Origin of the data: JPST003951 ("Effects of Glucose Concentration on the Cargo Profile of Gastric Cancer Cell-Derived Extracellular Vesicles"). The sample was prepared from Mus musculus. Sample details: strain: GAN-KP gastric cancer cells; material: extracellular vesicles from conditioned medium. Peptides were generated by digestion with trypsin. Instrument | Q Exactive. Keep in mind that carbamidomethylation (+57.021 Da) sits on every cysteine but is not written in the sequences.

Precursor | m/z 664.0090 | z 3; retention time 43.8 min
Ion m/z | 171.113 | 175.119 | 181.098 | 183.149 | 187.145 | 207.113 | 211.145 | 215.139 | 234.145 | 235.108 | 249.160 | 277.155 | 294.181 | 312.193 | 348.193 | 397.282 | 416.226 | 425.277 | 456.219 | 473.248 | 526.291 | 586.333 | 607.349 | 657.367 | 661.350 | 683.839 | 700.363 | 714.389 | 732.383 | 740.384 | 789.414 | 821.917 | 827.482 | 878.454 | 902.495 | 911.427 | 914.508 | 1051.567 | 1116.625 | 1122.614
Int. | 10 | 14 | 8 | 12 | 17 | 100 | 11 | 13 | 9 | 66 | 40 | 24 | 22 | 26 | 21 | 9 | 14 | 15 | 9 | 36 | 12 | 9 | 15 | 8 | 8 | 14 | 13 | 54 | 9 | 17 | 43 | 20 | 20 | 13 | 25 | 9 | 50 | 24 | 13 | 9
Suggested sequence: AYLYLDEAHSIGALGPSGR (99%)
Modifications: none
Monoisotopic mass: 1988.9956 Da
Matched intensity: 68%
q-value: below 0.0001
Stretches of unproven order: A1-Y2, D6-E7, P16-G18
Peak identities: 207.113 [a2], 235.108 [b2], 714.389 [y8], 914.508 [y10], 249.160 [internal YL-CO], 473.248 [y5], 1051.567 [y11], 277.155 [internal YL], 348.193 [b3], 827.482 [y9], 821.917 [y16++], 740.384 [y15++], 416.226 [y4], 683.839 [y14++], 175.119 [y1], 878.454 [y17++], 526.291 [y11++], 171.113 [internal IG], 456.219 [y5-NH3], 1122.614 [y12], 586.333 [y6], 657.367 [y7]